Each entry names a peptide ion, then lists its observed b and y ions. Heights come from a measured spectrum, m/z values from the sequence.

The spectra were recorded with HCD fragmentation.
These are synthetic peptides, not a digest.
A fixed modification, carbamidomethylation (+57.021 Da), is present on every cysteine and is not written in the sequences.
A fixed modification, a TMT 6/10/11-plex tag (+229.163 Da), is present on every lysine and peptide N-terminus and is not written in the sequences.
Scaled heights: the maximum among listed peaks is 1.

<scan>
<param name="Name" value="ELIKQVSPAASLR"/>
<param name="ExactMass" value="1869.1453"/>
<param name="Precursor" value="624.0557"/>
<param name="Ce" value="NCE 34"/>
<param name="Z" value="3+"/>
<masses>175.1190 288.2030 307.6847 351.2007 359.2128 375.2350 446.2722 471.8231 472.2969 517.3093 535.8524 585.3809 614.3621 628.9026 643.3931 677.4290 699.9351 701.3940 712.9475 748.4661 756.4772 791.9821 800.4625 848.5241 928.5211 942.6389 1070.6974 1169.7659 1256.7979 1285.7789 1398.8630 1511.9470</masses>
<heights>0.880 0.080 0.030 0.020 0.660 0.070 0.070 0.460 0.570 0.070 0.840 1.000 0.580 0.860 0.270 0.060 0.240 0.630 0.520 0.330 0.400 0.280 0.320 0.260 0.350 0.030 0.050 0.040 0.030 0.060 0.020 0.010</heights>
<ion>"y1" "y2" "y6++" "y7++" "b1" "y3" "y4" "b4++" "b2" "y5" "b5++" "b3" "y6" "b7++" "y10++" "b8++" "y11++" "y7" "b9++" "b10++" "y12++" "b11++" "y8" "b12++" "y9" "b4" "b5" "b6" "b7" "y10" "y11" "y12"</ion>
</scan>

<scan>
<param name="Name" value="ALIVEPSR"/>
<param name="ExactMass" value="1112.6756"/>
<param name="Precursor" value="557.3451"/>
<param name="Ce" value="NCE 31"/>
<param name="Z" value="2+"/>
<masses>175.1190 301.2073 359.2037 414.2914 488.2463 527.3754 587.3148 626.4438 700.3988 755.4865 813.4828 852.5392 939.5712</masses>
<heights>0.280 0.240 0.900 0.260 0.040 0.340 0.130 0.360 0.160 1.000 0.220 0.010 0.110</heights>
<ion>"y1" "b1" "y3" "b2" "y4" "b3" "y5" "b4" "y6" "b5" "y7" "b6" "b7"</ion>
</scan>

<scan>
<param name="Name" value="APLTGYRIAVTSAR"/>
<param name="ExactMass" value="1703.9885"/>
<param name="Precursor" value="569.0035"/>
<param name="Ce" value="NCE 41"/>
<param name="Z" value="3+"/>
<masses>175.1190 246.1561 301.2073 333.1881 398.2601 434.2358 437.2669 494.7925 511.3441 518.7985 533.3042 547.3093 551.3345 586.8531 597.8331 604.3413 612.3918 636.3873 654.3751 669.4133 686.9111 702.9016 717.4254 730.4271 765.9457 832.4766</masses>
<heights>1.000 0.076 0.906 0.094 0.076 0.226 0.038 0.189 0.264 0.019 0.208 0.057 0.057 0.170 0.057 0.472 0.151 0.113 0.038 0.245 0.076 0.358 0.321 0.094 0.076 0.057</heights>
<ion>"y1" "y2" "b1" "y3" "b2" "y4" "y8++" "b7++" "b3" "y9++" "y5" "y10++" "b8++" "b9++" "y11++" "y6" "b4" "b10++" "y12++" "b5" "b11++" "y13++" "y7" "b12++" "b13++" "b6"</ion>
</scan>

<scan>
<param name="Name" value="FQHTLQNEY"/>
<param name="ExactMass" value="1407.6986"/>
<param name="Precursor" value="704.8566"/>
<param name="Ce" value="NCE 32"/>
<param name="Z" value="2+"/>
<masses>182.0812 311.1237 372.2055 377.2386 425.1667 428.7476 492.7769 505.2972 549.7983 553.2253 642.3561 743.4038 856.4879 904.4159 984.5464 1098.5894</masses>
<heights>0.060 0.010 1.000 0.190 0.040 0.270 0.500 0.810 0.350 0.030 0.710 0.600 0.380 0.010 0.160 0.030</heights>
<ion>"y1" "y2" "b4++" "b1" "y3" "b5++" "b6++" "b2" "b7++" "y4" "b3" "b4" "b5" "y7" "b6" "b7"</ion>
</scan>

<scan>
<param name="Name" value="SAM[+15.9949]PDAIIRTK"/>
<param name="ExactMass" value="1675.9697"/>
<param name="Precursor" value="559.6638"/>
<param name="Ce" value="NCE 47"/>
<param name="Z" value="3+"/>
<masses>317.2022 373.7579 376.2757 388.2393 430.3000 465.8185 477.3234 535.2748 571.8584 633.4245 746.5086 747.3544 818.3916 859.5927 930.6298 1045.6567 1142.7095 1301.7085</masses>
<heights>0.350 0.060 0.360 0.500 0.040 1.000 0.560 0.160 0.310 0.030 0.030 0.060 0.030 0.020 0.060 0.020 0.110 0.070</heights>
<ion>"b1" "y4++" "y1" "b2" "y5++" "y6++" "y2" "b3" "y8++" "y3" "y4" "b5" "b6" "y5" "y6" "y7" "y8" "b10"</ion>
</scan>

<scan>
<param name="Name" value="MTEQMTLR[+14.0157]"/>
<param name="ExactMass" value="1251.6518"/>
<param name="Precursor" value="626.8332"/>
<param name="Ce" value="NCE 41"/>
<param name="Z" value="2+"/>
<masses>189.1346 302.2187 361.2107 403.2664 462.2584 534.3068 591.3010 662.3654 719.3596 791.4080 850.4000 892.4557 951.4477 1064.5317</masses>
<heights>1.000 0.100 0.290 0.040 0.170 0.050 0.430 0.160 0.670 0.070 0.250 0.170 0.160 0.030</heights>
<ion>"y1" "y2" "b1" "y3" "b2" "y4" "b3" "y5" "b4" "y6" "b5" "y7" "b6" "b7"</ion>
</scan>

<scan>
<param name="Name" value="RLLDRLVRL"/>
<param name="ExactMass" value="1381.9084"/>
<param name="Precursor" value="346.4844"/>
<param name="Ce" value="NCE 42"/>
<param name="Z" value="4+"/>
<masses>132.1019 193.6393 194.1394 250.1813 250.6814 288.2030 295.1940 295.5274 306.7234 328.7319 332.8887 333.2221 364.2368 386.2454 387.2714 442.2874 442.7874 500.3555 548.3636 612.4395 727.4664</masses>
<heights>0.050 0.440 0.100 0.130 0.020 0.210 0.270 0.090 0.100 0.180 0.020 0.050 0.690 0.560 1.000 0.050 0.500 0.230 0.060 0.030 0.120</heights>
<ion>"y1" "b1++" "y3++" "b2++" "y4++" "y2" "b5+++" "y7+++" "b3++" "y5++" "b6+++" "y8+++" "b4++" "y6++" "y3" "b5++" "y7++" "y4" "b7++" "b3" "b4"</ion>
</scan>